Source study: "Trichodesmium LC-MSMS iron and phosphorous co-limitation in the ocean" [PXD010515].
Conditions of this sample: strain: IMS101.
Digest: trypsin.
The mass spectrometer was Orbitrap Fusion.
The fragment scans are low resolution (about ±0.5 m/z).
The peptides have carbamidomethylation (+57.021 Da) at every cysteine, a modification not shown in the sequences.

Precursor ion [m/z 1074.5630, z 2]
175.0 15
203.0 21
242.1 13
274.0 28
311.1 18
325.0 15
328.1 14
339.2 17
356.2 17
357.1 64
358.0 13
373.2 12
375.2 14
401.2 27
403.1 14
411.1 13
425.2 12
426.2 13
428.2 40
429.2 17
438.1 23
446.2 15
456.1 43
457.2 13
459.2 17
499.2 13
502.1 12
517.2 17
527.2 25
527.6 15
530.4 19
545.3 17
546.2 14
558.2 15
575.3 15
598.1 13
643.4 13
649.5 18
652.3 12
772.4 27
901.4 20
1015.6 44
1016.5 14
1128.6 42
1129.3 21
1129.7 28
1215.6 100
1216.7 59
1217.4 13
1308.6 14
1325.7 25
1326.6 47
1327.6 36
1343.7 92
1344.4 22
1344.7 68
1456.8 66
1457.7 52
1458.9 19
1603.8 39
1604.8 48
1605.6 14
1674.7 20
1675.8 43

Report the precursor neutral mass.
The expression (m/z − 1.00728) × 2 evaluates to 2147.111 Da.

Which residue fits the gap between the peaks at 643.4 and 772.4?
Observed difference: 129.0. Matching residue: glutamate (E). Residue mass: 129.0.

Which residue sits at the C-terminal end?
Residue: arginine (R).

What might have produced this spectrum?
SDATVAFIQSINEEIELIR
ID confidence: 0.99
Runners-up: -

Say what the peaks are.
1215.6 y10 | 1343.7 y11 | 1456.8 y12 | 357.1 b4-18 | 1216.7 y10 isotope | 1457.7 y12 isotope | 1604.8 y13 isotope | 1326.6 y11-17 | 1015.6 y8 | 456.1 b5-18 | 1128.6 y9 | 1603.8 y13 | 1327.6 y11-17 isotope | 274.0 b3 | 401.2 y3 | 772.4 y6 | 527.2 b6-18 | 1325.7 y11-18 | 203.0 b2 | 1674.7 y14 | 901.4 y7 | 530.4 y4 | 517.2 a6 | 545.3 b6 | 175.0 y1 or a2 | 446.2 a5 | 375.2 b4 | 1016.5 y8 isotope | 358.0 b4-18 isotope | 457.2 b5-18 isotope | 643.4 y5